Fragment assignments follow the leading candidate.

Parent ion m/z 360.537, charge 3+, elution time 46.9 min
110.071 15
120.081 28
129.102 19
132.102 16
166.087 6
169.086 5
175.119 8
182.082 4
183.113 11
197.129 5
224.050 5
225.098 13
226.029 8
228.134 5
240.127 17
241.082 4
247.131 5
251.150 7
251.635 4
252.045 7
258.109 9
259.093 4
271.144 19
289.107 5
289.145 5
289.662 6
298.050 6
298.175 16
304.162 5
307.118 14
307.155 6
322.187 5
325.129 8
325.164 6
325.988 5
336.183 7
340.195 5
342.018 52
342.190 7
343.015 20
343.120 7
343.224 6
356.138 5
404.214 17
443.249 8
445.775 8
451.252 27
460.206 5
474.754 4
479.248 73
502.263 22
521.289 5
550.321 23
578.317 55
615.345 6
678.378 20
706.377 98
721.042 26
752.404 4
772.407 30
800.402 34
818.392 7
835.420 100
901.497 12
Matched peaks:
mz,ion
132.102,y1 +L
342.190,b3 +NRA
479.248,b4 +H
240.127,b4++
578.317,b5 +V
289.662,b5++
706.377,b6 +Q
835.420,b7 +E
474.754,b8++ +L
325.164,b3-NH3
818.392,b7-NH3
451.252,a4
550.321,a5
678.378,a6
228.134,internal VQ
258.109,internal QE
110.071,imm(H)
Call: NRAHVQELL (99%)
Theoretical neutral mass: 1078.5883 Da; Bond coverage: 6 of 8; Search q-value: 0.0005; From protein: FYVE and coiled-coil domain-containing protein 1 (FYCO1, Q9BQS8); Protein positions: 838-846; Neutral mass: 1078.589 Da; Order taken from the database: N1-A3

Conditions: Material from Homo sapiens was analysed. Recorded for this sample: material: primary tumor tissue (colon); clinical group: colorectal adenocarcinoma; extract: HLA class I peptides (W6/32 immunoprecipitation). The peptides were not produced by a protease digestion step. Run on Orbitrap Ascend.